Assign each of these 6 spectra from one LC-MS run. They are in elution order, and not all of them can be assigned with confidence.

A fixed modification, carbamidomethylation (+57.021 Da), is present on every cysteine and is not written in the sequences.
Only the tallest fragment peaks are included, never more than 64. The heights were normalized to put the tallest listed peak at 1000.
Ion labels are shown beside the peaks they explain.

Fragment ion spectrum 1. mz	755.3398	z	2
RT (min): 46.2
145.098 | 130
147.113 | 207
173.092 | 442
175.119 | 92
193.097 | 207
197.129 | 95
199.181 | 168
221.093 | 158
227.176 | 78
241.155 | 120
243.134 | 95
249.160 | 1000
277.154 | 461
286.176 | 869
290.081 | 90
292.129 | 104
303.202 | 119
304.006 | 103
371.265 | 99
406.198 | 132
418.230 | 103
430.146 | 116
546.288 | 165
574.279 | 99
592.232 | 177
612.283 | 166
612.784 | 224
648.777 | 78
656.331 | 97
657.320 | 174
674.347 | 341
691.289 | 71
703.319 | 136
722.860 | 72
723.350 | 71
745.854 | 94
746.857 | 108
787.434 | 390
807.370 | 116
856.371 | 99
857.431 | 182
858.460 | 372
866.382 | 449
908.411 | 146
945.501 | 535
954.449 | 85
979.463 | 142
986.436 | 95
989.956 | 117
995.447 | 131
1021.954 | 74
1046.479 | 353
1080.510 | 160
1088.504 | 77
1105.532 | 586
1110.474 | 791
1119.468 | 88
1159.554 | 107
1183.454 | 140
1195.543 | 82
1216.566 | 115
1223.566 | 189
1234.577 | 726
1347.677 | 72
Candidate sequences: none found
Several fragments fit a peptide of similar m/z: YLECSALQQDGVK (2+, m/z 755.87): y1 147.113, b2 277.154, y3 303.202, b3 406.198, y4 418.230, y5 546.288, y6 674.347, y7 787.434, y9 945.501, y10 1105.532, y11 1234.577

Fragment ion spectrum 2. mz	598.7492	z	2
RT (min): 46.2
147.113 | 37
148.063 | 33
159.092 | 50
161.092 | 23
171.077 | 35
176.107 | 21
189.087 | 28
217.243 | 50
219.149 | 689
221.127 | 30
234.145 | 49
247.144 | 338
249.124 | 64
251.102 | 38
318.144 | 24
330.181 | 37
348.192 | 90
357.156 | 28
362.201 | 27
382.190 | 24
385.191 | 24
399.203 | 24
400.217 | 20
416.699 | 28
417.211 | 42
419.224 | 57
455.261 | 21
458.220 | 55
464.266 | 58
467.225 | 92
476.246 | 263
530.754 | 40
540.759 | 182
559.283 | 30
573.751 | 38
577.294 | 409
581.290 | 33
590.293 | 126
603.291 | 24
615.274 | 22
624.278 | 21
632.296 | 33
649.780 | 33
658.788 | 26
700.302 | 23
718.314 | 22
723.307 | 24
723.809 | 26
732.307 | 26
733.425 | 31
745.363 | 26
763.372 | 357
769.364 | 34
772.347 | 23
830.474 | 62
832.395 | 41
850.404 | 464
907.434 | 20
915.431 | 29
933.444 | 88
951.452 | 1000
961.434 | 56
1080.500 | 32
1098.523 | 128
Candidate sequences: unknown

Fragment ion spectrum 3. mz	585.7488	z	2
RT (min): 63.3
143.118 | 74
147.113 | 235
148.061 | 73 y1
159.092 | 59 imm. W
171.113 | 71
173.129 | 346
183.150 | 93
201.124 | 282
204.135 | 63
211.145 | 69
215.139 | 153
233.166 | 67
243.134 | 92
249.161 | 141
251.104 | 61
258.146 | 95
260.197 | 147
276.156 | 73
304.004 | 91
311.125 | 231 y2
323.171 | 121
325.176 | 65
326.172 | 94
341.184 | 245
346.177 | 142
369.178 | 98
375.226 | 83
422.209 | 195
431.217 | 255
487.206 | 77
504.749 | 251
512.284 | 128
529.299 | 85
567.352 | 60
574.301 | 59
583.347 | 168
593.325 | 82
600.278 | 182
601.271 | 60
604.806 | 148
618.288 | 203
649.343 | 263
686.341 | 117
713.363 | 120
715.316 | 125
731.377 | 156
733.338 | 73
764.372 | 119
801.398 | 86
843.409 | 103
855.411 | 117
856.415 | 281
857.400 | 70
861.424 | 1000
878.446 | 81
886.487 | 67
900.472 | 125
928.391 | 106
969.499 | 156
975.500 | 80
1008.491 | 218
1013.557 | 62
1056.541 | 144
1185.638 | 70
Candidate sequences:
* SCAQNWIYE (30%)

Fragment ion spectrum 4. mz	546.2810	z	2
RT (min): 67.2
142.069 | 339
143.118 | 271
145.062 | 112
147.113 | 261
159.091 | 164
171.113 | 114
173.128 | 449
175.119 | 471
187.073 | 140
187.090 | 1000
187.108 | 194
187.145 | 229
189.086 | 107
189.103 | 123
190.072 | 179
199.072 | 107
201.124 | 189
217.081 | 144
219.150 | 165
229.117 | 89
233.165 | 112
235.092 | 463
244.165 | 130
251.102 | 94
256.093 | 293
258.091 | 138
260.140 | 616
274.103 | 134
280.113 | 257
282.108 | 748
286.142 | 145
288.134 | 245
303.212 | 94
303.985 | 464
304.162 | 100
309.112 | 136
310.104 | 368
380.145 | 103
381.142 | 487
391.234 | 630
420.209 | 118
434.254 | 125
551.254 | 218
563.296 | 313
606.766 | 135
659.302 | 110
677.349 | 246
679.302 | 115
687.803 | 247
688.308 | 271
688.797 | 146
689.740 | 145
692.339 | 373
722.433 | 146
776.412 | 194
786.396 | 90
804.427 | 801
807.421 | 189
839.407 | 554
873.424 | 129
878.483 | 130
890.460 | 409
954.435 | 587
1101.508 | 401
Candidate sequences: unknown
Several fragments fit a peptide of similar m/z: MMGSEFDFEEMKR (3+, m/z 546.23): y1 175.119, y2 303.212, y3 434.254, y4 563.296, y5 692.339, y6 839.407, y7 954.435, y8 1101.508

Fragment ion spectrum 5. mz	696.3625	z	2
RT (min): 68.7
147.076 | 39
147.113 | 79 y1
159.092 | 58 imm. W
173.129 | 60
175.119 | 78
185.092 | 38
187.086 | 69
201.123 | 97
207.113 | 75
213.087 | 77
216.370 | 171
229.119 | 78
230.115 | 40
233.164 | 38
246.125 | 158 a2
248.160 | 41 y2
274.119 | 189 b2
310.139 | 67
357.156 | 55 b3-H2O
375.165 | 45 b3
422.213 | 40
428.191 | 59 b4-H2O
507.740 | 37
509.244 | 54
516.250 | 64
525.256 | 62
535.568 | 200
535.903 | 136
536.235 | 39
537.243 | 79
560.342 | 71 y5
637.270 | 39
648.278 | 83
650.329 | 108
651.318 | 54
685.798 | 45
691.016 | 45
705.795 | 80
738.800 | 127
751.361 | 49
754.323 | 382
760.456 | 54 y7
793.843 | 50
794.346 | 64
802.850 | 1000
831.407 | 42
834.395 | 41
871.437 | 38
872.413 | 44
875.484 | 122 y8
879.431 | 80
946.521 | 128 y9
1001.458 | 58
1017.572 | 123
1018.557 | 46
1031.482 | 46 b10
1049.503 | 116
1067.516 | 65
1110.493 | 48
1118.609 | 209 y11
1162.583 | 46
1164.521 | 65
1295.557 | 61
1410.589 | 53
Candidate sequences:
* SWTAADTVAQITK (95%)

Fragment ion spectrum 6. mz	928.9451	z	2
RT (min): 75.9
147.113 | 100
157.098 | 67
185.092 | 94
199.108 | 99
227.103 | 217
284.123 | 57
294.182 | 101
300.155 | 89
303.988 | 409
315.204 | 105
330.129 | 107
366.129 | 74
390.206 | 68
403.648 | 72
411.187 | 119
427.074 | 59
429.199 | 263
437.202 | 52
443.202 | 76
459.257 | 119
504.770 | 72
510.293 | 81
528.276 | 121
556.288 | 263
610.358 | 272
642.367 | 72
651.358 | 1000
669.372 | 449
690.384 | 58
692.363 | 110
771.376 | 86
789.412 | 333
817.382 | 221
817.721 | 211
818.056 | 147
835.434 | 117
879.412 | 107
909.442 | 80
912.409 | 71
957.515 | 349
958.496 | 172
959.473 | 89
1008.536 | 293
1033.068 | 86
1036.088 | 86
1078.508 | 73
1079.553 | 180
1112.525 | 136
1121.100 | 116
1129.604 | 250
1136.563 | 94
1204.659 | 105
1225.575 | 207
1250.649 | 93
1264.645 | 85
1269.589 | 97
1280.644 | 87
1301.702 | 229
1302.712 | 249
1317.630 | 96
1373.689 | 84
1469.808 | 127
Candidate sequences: no reliable match

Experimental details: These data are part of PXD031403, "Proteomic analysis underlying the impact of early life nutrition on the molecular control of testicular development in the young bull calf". Organism: Bos taurus. Sample conditions: material: testes parenchyma. Peptides were generated by digestion with trypsin. Setup: Q Exactive, HCD.